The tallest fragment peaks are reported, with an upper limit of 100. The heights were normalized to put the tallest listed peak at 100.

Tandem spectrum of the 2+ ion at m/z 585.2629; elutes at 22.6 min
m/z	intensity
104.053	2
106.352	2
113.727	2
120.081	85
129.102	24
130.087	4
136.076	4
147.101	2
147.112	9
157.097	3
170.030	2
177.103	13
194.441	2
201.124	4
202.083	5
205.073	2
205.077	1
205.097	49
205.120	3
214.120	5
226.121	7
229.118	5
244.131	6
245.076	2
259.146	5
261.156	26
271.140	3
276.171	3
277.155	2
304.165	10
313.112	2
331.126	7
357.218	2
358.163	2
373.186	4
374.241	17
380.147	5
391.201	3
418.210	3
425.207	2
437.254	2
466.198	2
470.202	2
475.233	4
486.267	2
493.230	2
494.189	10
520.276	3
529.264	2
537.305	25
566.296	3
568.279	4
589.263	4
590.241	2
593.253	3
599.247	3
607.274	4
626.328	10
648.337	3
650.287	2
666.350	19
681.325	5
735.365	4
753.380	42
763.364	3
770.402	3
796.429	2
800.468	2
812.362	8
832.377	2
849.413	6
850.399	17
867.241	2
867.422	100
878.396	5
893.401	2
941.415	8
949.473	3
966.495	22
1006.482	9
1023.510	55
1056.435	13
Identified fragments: {"437.254": "y3 +YVR", "566.296": "y4 +E", "681.325": "y5 +D", "812.362": "y6 +M", "941.415": "y7 +E", "1056.435": "y8 +D", "229.118": "b2 +ID", "358.163": "b3 +E", "201.124": "a2", "104.053": "immonium M", "136.076": "immonium Y"}
Sequences that fit:
* IDEMDEYVR (highly likely)
Theoretical neutral mass: 1168.5070 Da | Precursor error: +3.6 ppm | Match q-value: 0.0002 | Protein: Conserved archaeal protein (MMP0083, Q6M135) | Residues: 275-283 | Order not shown by the fragments: Y7-R9
Further peaks fit a co-eluting peptide: FGVNSEYLNK [z=2] - y1 147.112, b2 205.097, y2 261.156, b3 304.165, y3 374.241, b4 418.210, y4 537.305, y5 666.350, y6 753.380, y7 867.422, y8 966.495, y9 1023.510

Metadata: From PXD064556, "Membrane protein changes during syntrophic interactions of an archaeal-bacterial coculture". Organisms in this study: Nitratidesulfovibrio vulgaris str. Hildenborough and Methanococcus maripaludis S2. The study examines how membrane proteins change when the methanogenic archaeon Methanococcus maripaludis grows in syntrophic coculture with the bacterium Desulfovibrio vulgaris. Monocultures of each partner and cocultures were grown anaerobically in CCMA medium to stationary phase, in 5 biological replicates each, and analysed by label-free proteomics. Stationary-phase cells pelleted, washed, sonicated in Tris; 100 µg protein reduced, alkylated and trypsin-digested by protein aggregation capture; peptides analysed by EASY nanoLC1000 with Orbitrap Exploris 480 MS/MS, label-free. Experimental condition: treatment: monoculture; material: whole cells; medium: CCMA medium, anaerobic, 37 °C; time: stationary phase. The enzyme used for digestion was trypsin. Instrument: Orbitrap Exploris 480, HCD.